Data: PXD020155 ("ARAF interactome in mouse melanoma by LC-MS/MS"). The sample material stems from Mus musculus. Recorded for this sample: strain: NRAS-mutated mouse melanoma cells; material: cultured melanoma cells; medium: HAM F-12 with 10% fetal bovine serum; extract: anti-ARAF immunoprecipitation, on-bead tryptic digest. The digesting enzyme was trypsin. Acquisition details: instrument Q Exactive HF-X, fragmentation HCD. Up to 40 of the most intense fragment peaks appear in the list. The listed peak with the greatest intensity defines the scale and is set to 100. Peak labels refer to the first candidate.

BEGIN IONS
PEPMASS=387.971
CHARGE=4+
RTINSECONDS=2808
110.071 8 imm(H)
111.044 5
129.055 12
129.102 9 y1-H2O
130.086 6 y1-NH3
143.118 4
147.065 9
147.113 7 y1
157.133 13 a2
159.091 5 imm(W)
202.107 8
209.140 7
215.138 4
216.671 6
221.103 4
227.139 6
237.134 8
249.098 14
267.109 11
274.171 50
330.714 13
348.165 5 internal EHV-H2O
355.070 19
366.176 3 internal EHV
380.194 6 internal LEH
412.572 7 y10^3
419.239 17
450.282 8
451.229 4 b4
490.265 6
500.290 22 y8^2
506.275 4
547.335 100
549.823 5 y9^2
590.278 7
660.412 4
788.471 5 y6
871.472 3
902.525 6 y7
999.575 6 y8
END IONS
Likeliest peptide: ALEHVPNSVRLWK
Chance of being right: 99%
Molecular formula: C71H113N21O18
Theoretical neutral mass: 1547.8572 Da
Matched intensity: 26%
Backbone bonds with an ion: 6 of 12
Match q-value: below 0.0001
From protein: Pre-mRNA-processing factor 6 (Prpf6, Q91YR7)
Species: Mus musculus
Observed mass: 1547.855 Da